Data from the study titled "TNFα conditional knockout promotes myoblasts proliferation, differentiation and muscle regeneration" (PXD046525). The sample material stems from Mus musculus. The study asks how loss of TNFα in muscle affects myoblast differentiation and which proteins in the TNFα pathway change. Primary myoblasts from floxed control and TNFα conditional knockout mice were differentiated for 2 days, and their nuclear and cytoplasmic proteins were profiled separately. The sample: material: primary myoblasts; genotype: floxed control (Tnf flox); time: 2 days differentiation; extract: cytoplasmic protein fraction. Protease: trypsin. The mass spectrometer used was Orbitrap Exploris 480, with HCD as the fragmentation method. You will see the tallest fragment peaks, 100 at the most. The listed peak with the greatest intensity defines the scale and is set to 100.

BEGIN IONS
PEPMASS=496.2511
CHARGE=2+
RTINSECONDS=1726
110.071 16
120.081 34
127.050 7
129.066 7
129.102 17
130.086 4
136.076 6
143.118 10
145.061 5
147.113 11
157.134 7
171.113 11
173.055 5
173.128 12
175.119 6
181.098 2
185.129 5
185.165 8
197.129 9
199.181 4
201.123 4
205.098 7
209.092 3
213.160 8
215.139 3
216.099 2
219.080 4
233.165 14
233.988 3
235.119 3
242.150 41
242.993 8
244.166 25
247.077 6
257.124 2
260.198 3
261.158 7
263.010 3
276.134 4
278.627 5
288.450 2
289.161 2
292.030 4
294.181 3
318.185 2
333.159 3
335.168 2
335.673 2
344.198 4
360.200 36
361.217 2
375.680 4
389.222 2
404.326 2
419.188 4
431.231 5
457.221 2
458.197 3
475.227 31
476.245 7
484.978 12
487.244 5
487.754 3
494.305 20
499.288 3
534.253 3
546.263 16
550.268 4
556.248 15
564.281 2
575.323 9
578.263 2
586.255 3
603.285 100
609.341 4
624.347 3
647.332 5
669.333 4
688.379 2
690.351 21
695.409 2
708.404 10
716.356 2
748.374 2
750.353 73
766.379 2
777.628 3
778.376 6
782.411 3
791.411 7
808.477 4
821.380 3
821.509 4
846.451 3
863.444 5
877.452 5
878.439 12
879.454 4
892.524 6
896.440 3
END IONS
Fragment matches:
- 175.119: y1
- 289.161: y2
- 360.200: y3
- 475.227: y4
- 546.263: y5
- 603.285: y6
- 750.353: y7
- 375.680: y7(2+)
- 863.444: y8
- 129.066: b2
- 242.150: b3
- 389.222: b4
- 458.197: y4-17
- 586.255: y6-17
- 487.244: p-18(2+)
- 157.134: internal-AL-28
- 185.129: internal-AL
- 205.098: internal-FG
- 233.165: internal-LF-28
- 261.158: internal-LF
- 276.134: internal-FGA
- 120.081: imm(F)
Best candidate: GALFGAN(deam)ANR
Estimated confidence: very strong
Explained intensity: 48%; Backbone bonds with an ion: 8 of 9; Protein: V-type proton ATPase subunit E 1 (Atp6v1e1, P50518); Protein positions: 213-222; Species: Mus musculus; Precursor neutral mass: 990.488 Da; Order taken from the database: G1-A2